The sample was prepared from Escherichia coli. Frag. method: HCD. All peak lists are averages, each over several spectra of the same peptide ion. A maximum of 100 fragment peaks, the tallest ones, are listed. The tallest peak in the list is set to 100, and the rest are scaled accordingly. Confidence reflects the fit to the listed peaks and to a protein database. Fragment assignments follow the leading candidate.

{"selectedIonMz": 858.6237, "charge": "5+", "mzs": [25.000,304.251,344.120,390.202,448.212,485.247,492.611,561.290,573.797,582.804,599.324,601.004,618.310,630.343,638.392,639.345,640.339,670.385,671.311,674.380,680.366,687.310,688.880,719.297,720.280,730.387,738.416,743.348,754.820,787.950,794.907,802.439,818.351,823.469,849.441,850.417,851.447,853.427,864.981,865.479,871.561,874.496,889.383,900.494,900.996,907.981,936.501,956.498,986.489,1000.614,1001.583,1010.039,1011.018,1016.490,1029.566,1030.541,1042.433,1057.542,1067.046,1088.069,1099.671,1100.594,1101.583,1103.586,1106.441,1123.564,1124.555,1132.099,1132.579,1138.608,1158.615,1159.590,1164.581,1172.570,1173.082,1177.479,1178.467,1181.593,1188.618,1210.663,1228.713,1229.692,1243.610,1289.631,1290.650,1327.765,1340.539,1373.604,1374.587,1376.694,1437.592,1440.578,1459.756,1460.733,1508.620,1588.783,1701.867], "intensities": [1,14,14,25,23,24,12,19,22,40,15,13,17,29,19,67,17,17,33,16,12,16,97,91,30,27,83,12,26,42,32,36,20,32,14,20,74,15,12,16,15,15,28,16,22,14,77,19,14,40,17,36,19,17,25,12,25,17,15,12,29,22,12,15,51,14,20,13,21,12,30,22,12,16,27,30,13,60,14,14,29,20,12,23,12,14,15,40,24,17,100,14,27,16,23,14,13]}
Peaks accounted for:
- y3 +YFR, 485.247
- y5 +GE, 671.311
- y6 +M(ox), 818.351
- y7 +A, 889.383
- y9 +GC(cam), 1106.441
- y10 +A, 1177.479
- y11 +Y, 1340.539
- y12 +P, 1437.592
- y12++, 719.297
- y13 +A, 1508.620
- y13++, 754.820
- b11, 1164.581
- b11++, 582.804
- b12++ +I, 639.345
- b13++ +V, 688.880
- b14++ +V, 738.416
- b14+++, 492.611
- b15++ +V, 787.950
- b16++ +A, 823.469
- b23++, 1132.099
- y9-CH4SO, 1042.433
- y12-CH4SO, 1373.604
- y12-CH4SO++, 687.310
- b11-H2O++, 573.797
- b12-H2O++, 630.343
- b13-NH3++, 680.366
- b17-H2O++, 864.981
- b17-NH3++, 865.479
- b18-H2O++, 900.494
- b18-NH3++, 900.996
- b22-NH3++, 1088.069
- y10 13C, 1178.467
- y12-CH4SO 13C, 1374.587
Best hit: KLEEHGALANTIVVVATASESAALQ(deam)YLAPYAGC(cam)AM(ox)GEYFR [90%]
Formula: C190H294N48O61S2
Matched intensity: 45%
Cleavages seen: 16 of 39
Protein match: ATP synthase subunit alpha (atpA, P0ABB0)
Protein's organism: Escherichia coli
Order not fixed by the main ion series: K1-T11, T17-A23, L24-L27, G32-C33, G36-E37, Y38-R40